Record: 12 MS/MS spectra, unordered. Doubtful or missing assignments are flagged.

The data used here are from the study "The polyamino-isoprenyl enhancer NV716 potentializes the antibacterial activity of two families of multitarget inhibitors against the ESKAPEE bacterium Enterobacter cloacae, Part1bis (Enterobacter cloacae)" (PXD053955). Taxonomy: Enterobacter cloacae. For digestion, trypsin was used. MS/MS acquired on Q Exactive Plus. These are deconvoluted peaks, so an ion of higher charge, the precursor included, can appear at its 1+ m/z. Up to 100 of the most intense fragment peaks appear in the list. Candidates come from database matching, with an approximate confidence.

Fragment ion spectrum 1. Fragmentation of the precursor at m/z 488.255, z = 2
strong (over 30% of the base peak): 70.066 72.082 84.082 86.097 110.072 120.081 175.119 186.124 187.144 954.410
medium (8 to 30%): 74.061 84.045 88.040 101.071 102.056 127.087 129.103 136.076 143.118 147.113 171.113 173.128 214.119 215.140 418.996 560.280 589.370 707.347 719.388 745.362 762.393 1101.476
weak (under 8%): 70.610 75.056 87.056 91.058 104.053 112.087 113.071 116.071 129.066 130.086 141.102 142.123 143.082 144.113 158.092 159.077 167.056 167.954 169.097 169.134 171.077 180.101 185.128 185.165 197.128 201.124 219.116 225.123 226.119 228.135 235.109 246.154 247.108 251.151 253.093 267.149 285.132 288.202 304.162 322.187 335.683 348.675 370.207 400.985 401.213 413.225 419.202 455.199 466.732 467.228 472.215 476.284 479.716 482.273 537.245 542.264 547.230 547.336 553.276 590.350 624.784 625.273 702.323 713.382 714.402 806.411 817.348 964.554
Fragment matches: nothing assigned
First choice: no confident match

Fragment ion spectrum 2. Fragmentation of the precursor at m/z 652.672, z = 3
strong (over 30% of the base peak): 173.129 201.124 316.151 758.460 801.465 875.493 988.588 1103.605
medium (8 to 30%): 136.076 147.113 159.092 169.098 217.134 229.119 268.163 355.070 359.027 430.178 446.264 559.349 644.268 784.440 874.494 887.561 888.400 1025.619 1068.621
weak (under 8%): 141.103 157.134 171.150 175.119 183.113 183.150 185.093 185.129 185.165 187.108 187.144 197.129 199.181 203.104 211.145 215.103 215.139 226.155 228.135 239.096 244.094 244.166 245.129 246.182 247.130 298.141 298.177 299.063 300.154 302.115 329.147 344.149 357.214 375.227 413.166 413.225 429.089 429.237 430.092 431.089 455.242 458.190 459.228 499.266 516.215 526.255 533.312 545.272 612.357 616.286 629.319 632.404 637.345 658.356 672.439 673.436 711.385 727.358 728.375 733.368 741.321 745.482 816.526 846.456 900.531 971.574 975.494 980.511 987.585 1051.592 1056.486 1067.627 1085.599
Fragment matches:
ion	m/z
y1	147.11
y4	533.31
y6	801.47
y7	900.53
y8	971.57
y9	1068.62
b2	215.10
b4	516.22
b5	644.27
b6	741.32
b7	888.40
b9	1056.49
y6-NH3	784.44
y9-NH3	1051.59
a2	187.11
Imm-W	159.09
First choice: VDWDQPFPAVPK(+43.01)WSIK 80%; or VDWDQPFPAVPKWSIK(+43.01) 5%
Source protein: Beta-galactosidase 2 (lacZ, Q2XQU3)

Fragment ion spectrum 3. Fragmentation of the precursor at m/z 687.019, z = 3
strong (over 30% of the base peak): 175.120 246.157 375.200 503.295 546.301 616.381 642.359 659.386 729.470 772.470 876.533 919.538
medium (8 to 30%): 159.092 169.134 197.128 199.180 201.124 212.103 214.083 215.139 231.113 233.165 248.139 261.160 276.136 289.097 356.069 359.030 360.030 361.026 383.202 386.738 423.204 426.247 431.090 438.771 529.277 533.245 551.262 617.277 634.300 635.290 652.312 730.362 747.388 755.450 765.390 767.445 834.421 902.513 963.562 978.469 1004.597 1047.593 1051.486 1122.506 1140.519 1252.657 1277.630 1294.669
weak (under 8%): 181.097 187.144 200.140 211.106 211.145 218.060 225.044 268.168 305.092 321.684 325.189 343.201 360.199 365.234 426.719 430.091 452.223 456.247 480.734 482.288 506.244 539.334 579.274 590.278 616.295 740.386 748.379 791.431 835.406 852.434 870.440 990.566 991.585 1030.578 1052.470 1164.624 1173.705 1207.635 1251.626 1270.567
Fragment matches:
ion	m/z
y1	175.12
y2	246.16
y3	375.20
y4	546.30
y5	659.39
y6	772.47
y6++	386.74
y7	919.54
y9	1047.59
y10	1207.64
y11	1294.67
b2	276.14
b3	423.20
b4	551.26
b5	652.31
b6	765.39
b7	852.43
b10	1140.52
y4-NH3	529.28
y5-NH3	642.36
y5-NH3++	321.68
y6-NH3	755.45
y7-NH3	902.51
y9-NH3	1030.58
y11-NH3	1277.63
b5-H2O	634.30
b5-NH3	635.29
b6-H2O	747.39
b7-H2O	834.42
b7-NH3	835.41
b10-H2O	1122.51
b11-NH3	1270.57
a2	248.14
internal TI-CO	187.14
internal TI-H2O	197.13
internal IS	201.12
internal TI	215.14
internal C(+57.02)G	218.06
internal FL-CO	233.17
internal FL	261.16
internal C(+57.02)GA	289.10
internal SC(+57.02)G	305.09
internal QTI-H2O	325.19
internal QTI	343.20
First choice: QFFQTISC(+57.02)GAFLLK(+43.01)EAR 90%
Order not fixed by the main ion series: Q1-F2, G9-A10

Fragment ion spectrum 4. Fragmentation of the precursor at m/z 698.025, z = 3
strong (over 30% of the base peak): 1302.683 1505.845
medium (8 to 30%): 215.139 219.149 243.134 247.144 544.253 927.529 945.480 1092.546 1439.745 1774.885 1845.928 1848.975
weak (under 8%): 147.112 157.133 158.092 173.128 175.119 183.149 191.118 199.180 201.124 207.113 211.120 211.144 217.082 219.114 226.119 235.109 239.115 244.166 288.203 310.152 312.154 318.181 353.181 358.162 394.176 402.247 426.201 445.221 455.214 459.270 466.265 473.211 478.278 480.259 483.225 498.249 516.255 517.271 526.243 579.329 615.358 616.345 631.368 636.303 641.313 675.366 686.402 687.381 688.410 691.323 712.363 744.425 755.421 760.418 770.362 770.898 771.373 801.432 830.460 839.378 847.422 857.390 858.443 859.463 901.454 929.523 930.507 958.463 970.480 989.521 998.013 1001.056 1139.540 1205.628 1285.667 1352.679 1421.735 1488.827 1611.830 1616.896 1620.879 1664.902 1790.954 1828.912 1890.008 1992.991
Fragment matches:
ion	m/z
y1	175.12
y2	288.20
y3	402.25
y4	517.27
y5	616.35
y6	687.38
y7	801.43
y8	858.44
y9	945.48
y10	1092.55
y11	1205.63
y12	1302.68
y13	1439.75
y14++	770.90
y15	1611.83
y16	1774.89
y17	1845.93
y18	1992.99
b2	247.14
b3	318.18
y1-NH3	158.09
y12-NH3	1285.67
y13-H2O	1421.74
y17-NH3	1828.91
a2	219.15
internal PI-CO	183.15
internal FA-CO	191.12
internal AY-CO	207.11
internal TH-CO	211.12
internal PI	211.14
internal FA	219.11
internal AY	235.11
internal TH	239.12
internal ATH	310.15
First choice: VFAYATHPIFSGNAVN(+0.98)NLR 95%
Source protein: Ribose-phosphate pyrophosphokinase (prs, A0A0P8J226)
Order not fixed by the main ion series: none

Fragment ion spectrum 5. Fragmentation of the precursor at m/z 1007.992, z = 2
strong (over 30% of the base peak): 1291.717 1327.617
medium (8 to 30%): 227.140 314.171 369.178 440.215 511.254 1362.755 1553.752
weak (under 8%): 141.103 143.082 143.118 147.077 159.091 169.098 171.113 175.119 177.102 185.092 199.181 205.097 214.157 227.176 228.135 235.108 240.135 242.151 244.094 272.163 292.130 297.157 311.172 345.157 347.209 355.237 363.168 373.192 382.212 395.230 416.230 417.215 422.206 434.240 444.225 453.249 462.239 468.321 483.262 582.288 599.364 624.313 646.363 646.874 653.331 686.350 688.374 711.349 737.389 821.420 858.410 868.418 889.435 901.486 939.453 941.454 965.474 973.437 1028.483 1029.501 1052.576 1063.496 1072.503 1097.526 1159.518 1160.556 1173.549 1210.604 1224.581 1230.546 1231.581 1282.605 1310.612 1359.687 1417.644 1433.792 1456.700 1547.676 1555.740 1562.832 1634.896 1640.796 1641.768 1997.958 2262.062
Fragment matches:
ion	m/z
y1	175.12
y6	624.31
y7	711.35
y9	941.45
y10	1028.48
y11	1159.52
y12	1230.55
y13	1327.62
y15	1553.75
y16	1640.80
b2	171.11
b3	228.14
b5	462.24
b7	688.37
y13-NH3	1310.61
b5-H2O	444.23
a2	143.12
a5	434.24
internal GFS	292.13
internal SP(+15.99)I	314.17
internal AGFS	363.17
internal P(+15.99)IPA	395.23
First choice: VAGFSP(+15.99)IPAMSMVSYASGAR 55%

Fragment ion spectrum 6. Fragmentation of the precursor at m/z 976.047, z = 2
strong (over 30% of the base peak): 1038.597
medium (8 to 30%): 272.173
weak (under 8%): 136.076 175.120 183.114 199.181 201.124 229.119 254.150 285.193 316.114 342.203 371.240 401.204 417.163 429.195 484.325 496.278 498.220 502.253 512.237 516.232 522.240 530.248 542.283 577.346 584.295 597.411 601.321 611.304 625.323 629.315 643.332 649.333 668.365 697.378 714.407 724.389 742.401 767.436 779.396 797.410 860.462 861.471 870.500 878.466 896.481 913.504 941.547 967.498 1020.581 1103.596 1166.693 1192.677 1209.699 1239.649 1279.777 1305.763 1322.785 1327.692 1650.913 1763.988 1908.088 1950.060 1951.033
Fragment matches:
ion	m/z
y1	175.12
y2	272.17
y3	371.24
y4	484.33
y5	597.41
y9	941.55
y10	1038.60
y11	1209.70
y12	1322.79
b2	201.12
b4	401.20
b5	516.23
b6	629.32
b7	742.40
b8	913.50
y10-H2O	1020.58
y11-NH3	1192.68
y12-NH3	1305.76
y14-NH3++	767.44
b2-H2O	183.11
b3-H2O	254.15
b5-H2O	498.22
b6-H2O	611.30
b7-H2O	724.39
b8-NH3	896.48
a6	601.32
a7	714.41
internal DI	229.12
internal LK(+43.01)	285.19
internal AED	316.11
internal DIL	342.20
internal TAED	417.16
First choice: VTAEDILK(+43.01)PGTADILVPR 90%
Source protein: DNA-directed RNA polymerase subunit beta' (rpoC, A0A7H8UAG5)
Order not fixed by the main ion series: V1-T2, A3-E4, G10-D13

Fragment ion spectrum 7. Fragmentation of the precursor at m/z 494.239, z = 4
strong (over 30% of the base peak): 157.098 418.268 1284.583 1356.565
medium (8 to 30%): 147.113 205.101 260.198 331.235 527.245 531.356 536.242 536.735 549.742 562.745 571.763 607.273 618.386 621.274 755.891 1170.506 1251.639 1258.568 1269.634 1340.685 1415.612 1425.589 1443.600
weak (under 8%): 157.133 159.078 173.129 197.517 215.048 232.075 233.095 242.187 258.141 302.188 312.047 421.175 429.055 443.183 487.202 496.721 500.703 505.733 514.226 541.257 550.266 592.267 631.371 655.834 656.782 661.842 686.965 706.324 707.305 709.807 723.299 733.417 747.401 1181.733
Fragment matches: nothing assigned
First choice: none found

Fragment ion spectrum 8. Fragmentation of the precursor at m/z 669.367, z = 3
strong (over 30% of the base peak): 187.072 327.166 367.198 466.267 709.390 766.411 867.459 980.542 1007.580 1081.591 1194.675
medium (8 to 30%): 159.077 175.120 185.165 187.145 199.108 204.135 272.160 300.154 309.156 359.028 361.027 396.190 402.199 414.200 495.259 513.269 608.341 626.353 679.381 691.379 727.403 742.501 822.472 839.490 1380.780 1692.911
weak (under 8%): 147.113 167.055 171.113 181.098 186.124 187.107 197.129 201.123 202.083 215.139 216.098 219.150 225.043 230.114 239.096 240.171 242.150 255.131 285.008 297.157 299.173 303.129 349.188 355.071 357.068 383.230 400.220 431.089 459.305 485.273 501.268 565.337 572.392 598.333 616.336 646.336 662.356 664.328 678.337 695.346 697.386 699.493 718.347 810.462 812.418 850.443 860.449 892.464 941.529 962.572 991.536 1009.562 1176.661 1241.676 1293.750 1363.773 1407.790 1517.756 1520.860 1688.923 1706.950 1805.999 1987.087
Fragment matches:
ion	m/z
y1	147.11
y2	204.14
y3	367.20
y4	466.27
y5	565.34
y6	679.38
y7	766.41
y8	867.46
y9	980.54
y10	1081.59
y11	1194.68
y12	1293.75
y13	1380.78
y16	1706.95
b2	187.07
b3	300.15
b8	812.42
y2-H2O	186.12
y2-NH3	187.11
y3-H2O	349.19
y6-NH3	662.36
y11-H2O	1176.66
y16-H2O	1688.92
a2	159.08
a3	272.16
internal PT-CO	171.11
internal PT-H2O	181.10
internal LT-CO	187.15
internal LT-H2O	197.13
internal PT	199.11
internal SN	202.08
internal LT	215.14
internal QS	216.10
internal TQ	230.11
internal TSN	303.13
internal PTQ-H2O	309.16
internal PTQ	327.17
internal AIPT	383.23
internal SNVV	400.22
internal TSNV	402.20
internal PTQS	414.20
internal PTQSV	513.27
internal PTQSVL	626.35
First choice: N(+0.98)AIPTQSVLTITSNVVYGK 90%
Order not fixed by the main ion series: N1-A2, P4-Q6

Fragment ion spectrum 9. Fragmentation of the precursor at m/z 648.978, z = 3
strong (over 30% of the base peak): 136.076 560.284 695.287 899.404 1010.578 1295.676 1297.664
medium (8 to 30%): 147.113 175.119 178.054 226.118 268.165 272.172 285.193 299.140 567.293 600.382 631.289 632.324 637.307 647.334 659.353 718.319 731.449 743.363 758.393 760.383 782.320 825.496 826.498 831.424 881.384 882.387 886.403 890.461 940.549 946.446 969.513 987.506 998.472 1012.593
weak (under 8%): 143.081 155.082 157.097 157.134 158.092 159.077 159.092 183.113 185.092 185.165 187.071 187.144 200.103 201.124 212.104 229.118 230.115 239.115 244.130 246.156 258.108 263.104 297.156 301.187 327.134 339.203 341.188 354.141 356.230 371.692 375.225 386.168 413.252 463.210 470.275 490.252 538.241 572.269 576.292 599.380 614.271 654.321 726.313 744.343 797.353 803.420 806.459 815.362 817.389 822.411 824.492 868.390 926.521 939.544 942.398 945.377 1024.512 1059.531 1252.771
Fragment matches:
ion	m/z
y1	147.11
y3	375.23
y4	490.25
y6	632.32
y7	760.38
y8	831.42
y9	946.45
y10	1059.53
b2	143.08
b3	244.13
b7	572.27
b10	815.36
b11	886.40
y7-NH3	743.36
y7-H2O++	371.69
b3-H2O	226.12
b4-H2O	297.16
b9-H2O	726.31
b10-H2O	797.35
b11-H2O	868.39
First choice: AATAGEAN(+0.98)GAALDAQAADVEK 90%
Source protein: Fumarate reductase flavoprotein subunit (frdA, A0A7H8U9Y7)
Order not fixed by the main ion series: A4-A7, N8-A10, V19-E20

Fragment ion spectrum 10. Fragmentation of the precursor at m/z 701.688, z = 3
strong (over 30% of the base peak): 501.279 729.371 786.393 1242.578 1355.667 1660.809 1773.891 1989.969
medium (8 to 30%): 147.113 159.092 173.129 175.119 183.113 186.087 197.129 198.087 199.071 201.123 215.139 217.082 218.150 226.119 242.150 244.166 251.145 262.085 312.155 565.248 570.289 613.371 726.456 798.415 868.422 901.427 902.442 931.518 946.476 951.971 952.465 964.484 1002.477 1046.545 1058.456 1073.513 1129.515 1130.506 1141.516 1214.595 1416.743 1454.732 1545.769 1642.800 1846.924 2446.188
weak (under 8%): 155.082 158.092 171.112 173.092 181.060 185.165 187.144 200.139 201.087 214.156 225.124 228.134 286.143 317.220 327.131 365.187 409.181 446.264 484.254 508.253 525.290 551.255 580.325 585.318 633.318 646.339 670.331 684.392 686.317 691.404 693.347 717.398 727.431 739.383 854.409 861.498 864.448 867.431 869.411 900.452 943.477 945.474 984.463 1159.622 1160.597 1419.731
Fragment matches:
ion	m/z
y1	147.11
y2	218.15
y3	317.22
y4	446.26
y6	717.40
y8	931.52
y9	1046.55
y10	1159.62
y10++	580.33
y12	1416.74
y13	1545.77
y14	1660.81
y15	1773.89
y16++	951.97
y17	1989.97
b2	201.12
y2-H2O	200.14
y14-H2O	1642.80
b2-H2O	183.11
b3-H2O	312.16
a2	173.13
y16++ isotope	952.47
First choice: ISELS(+27.99)EEQIDTLRDEVAK 90%
Source protein: Small ribosomal subunit protein uS13 (rpsM, A0AB37VGU2)
Order not fixed by the main ion series: E7-Q8, T11-L12, R13-D14

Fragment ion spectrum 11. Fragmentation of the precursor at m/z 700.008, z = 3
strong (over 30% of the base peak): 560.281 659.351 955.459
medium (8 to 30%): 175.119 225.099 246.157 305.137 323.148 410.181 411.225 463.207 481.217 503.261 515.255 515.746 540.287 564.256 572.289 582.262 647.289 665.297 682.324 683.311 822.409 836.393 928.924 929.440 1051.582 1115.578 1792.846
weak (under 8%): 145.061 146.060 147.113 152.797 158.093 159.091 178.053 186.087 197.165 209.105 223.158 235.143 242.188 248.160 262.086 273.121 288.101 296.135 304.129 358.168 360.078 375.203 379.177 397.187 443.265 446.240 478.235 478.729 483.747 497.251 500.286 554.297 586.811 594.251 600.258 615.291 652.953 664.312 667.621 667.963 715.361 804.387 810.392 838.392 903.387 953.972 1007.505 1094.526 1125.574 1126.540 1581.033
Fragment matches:
ion	m/z
y1	147.11
y2	248.16
y3	411.23
y8	955.46
y8++	478.24
y10	1125.57
y17++	928.92
b2	242.19
b10++	515.75
b11++	572.29
y12-H2O++	664.31
b11-NH3	1126.54
First choice: KISVMGHGM(+31.99)GIPSC(+57.02)SIYTK 20%; or KISVM(+31.99)GHGMGIPSC(+57.02)SIYTK 15%

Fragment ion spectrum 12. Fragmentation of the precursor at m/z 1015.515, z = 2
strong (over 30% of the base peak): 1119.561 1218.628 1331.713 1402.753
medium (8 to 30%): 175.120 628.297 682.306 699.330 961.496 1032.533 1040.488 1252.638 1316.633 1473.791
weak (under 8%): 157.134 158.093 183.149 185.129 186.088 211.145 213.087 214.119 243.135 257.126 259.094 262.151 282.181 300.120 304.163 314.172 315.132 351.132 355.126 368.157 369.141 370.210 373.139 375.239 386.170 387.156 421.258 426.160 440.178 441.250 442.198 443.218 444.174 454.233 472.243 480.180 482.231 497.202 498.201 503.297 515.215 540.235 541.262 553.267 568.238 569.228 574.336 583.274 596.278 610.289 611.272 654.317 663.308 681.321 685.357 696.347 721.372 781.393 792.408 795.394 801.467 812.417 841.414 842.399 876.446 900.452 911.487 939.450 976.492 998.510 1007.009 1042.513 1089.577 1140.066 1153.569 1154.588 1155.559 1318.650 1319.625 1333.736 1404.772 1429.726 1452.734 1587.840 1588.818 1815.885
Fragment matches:
ion	m/z
y1	175.12
y2	262.15
y3	375.24
y4	503.30
y5	574.34
y7	801.47
y8	961.50
y9	1032.53
y10	1119.56
y11	1218.63
y12	1331.71
y13	1402.75
y14	1473.79
y15	1587.84
b2	185.13
b3	314.17
b4	443.22
b6	628.30
b7	699.33
b8	812.42
b9	911.49
b10	998.51
y1-NH3	158.09
b5-NH3	540.24
b6-H2O	610.29
b6-NH3	611.27
b7-H2O	681.32
b7-NH3	682.31
b8-NH3	795.39
a2	157.13
parent-NH3++	1007.01
internal NA	186.09
internal LE	243.14
internal NAA	257.13
internal EE	259.09
internal ENA	315.13
internal EEN-H2O	355.13
internal NAAI	370.21
internal EEN	373.14
internal ENAA	386.17
internal EENA	444.17
First choice: ALEENAAIVSAC(+57.02)NLAQISR 90%
Order not fixed by the main ion series: A1-L2, N13-L14